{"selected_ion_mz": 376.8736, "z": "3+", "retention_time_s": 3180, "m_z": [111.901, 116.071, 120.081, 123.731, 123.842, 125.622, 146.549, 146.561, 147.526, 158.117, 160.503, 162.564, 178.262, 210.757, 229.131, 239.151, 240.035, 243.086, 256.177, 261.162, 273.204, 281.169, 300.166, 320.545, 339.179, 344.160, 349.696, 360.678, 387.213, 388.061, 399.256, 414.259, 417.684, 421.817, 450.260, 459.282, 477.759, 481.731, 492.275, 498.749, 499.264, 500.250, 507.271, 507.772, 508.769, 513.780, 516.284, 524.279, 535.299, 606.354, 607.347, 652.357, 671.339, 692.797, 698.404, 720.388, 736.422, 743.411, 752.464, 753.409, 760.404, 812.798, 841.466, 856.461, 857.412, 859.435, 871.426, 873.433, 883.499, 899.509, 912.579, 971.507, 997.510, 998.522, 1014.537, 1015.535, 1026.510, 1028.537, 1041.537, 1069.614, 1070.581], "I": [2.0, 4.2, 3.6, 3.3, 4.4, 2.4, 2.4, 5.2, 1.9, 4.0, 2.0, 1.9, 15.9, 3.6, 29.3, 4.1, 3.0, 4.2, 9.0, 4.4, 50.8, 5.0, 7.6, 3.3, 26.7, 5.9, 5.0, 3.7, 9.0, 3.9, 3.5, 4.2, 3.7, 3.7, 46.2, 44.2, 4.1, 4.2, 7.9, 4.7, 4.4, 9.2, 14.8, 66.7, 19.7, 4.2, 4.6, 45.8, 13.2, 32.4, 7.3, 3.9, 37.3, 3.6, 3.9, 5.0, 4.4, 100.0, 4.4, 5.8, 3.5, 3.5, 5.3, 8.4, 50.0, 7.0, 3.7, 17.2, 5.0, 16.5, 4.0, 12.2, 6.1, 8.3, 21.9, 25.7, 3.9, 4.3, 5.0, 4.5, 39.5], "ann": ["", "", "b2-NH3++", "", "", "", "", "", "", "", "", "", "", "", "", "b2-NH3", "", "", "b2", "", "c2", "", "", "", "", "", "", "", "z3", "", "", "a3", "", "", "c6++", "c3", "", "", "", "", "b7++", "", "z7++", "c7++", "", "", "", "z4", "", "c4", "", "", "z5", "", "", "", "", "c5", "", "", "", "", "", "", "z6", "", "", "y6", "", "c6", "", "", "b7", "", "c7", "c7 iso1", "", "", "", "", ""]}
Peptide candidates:
  VRWFHRDL	99%
PTMs: none; Calculated mass: 1127.5988 Da; Error: +0.1 ppm; Matched intensity: 61%; Cleavages seen: 7 of 7; Source protein: Tyrosine-protein phosphatase non-receptor type 6 (PTPN6, P29350); Measured neutral mass: 1127.599 Da; Order taken from the database: none

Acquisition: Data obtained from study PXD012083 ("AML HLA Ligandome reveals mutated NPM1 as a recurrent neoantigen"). The origin of the sample is Homo sapiens. The sample: clinical group: acute myeloid leukemia; extract: HLA-bound peptides (immunoprecipitation). Protease treatment was omitted before the peptides were measured. Fragmented by EThcD.